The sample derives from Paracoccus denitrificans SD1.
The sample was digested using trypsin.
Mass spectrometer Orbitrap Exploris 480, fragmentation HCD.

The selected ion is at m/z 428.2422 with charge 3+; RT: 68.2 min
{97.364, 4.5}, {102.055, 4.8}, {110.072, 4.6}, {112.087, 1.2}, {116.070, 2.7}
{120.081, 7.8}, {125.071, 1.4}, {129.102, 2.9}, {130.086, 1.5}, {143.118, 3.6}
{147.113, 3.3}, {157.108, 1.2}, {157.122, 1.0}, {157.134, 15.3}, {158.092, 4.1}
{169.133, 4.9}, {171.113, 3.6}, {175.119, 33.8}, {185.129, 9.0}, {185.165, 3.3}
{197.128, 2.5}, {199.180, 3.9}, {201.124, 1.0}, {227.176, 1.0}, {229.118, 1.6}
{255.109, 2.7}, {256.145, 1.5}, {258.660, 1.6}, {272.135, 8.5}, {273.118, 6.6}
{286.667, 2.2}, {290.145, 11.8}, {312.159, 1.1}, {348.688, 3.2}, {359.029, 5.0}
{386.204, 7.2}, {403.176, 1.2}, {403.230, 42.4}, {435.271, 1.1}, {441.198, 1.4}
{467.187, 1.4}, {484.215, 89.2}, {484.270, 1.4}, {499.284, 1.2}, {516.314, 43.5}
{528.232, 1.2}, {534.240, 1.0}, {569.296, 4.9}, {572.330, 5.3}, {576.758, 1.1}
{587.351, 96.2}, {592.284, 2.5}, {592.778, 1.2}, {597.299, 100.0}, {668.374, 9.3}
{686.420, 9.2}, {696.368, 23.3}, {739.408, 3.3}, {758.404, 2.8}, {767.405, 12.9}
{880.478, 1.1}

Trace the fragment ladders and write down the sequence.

Precursor neutral mass is 1281.705 Da (m/z 428.2422, charge state 3+).

y series (read from the C-terminus; start 19.018, water plus a proton):
y1 175.119: +156.101 = R
y2 290.145: +115.026 = D
y3 403.230: +113.085 = L/I
y4 516.314: +113.084 = L/I
y5 587.351: +71.037 = A
y6 686.420: +99.069 = V
Step from the final y ion to the whole peptide (MH+): 596.29 = a stretch of undetermined residues

b ladder, read from the N-terminal end, beginning with a proton (1.007):
b2 272.135: +271.128 = tentatively D + R, order unknown
b4 484.215: +212.080 = tentatively D + P, order unknown
b5 597.299: +113.084 = L/I
b6 696.368: +99.069 = V
b7 767.405: +71.037 = A

The steps fix [271.128][212.080]LVALLDR, where a mass stands for residues that they leave open. I and L are not distinguished.

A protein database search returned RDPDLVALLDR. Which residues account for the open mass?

271.128 = RD (calculated 271.128)
212.080 = PD (calculated 212.080)
Its calculated mass is 1281.704 Da, and the precursor gives 1281.705.

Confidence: 99%
Assigned peaks: [(597.299, "b5"), (587.351, "y5"), (484.215, "b4"), (516.314, "y4"), (403.230, "y3"), (175.119, "y1"), (696.368, "b6"), (157.134, "internal AL-CO"), (767.405, "b7"), (290.145, "y2"), (668.374, "a6"), (686.420, "y6"), (185.129, "internal AL"), (272.135, "b2"), (386.204, "y3-NH3"), (273.118, "y2-NH3"), (158.092, "y1-NH3"), (199.180, "internal LL-CO"), (171.113, "internal VA"), (143.118, "internal VA-CO"), (739.408, "a7"), (348.688, "b6++"), (255.109, "b2-NH3"), (229.118, "internal DL"), (258.660, "y4++"), (441.198, "internal DPDL"), (467.187, "b4-NH3"), (157.108, "y1-H2O"), (499.284, "y4-NH3"), (112.087, "R-NH3 immonium"), (227.176, "internal LL"), (201.124, "internal DL-CO")]